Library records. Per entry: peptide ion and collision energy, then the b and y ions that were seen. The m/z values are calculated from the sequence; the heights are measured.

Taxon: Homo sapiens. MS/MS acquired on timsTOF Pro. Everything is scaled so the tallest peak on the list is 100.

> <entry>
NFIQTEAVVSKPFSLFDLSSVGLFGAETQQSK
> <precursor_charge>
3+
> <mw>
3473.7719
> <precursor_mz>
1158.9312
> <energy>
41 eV
m/z, INTENSITY, annotation
234.145, 25, y2
362.203, 49, y3
490.262, 57, y4
503.261, 46, b4
591.310, 40, y5
604.309, 58, b5
676.346, 80, y13^2
719.862, 44, y14^2
720.352, 34, y6
776.404, 50, y15^2
791.389, 79, y7
833.918, 58, y16^2
848.411, 32, y8
903.457, 29, b8
907.452, 71, y17^2
962.496, 100, b17^2
995.479, 90, y9
1002.525, 47, b9
1019.038, 67, b18^2
1062.554, 82, b19^2
1089.557, 34, b10
1108.563, 23, y10
1129.571, 58, y21^2
1165.585, 41, y11
1184.115, 68, b22^2
1217.652, 45, b11
1237.134, 58, y23^2
1240.657, 7, b23^2
1286.668, 34, y24^2
1314.191, 80, b24^2
1314.705, 55, b12
1336.203, 62, y25^2
1378.221, 57, b26^2
1621.324, 19, b30^2

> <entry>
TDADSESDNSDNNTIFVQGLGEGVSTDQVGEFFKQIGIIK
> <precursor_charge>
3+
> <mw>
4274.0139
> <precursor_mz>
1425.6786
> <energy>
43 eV
m/z, INTENSITY, annotation
799.540, 80, y7
935.322, 89, b9
983.536, 100, y18^2
1076.568, 70, y20^2
1251.424, 80, b12

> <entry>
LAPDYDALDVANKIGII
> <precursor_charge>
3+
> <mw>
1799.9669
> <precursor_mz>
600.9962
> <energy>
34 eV
m/z, INTENSITY, annotation
397.208, 100, b4
543.386, 90, y5
657.429, 56, y6
675.298, 47, b6
728.466, 40, y7
746.336, 57, b7
827.535, 25, y8
942.562, 45, y9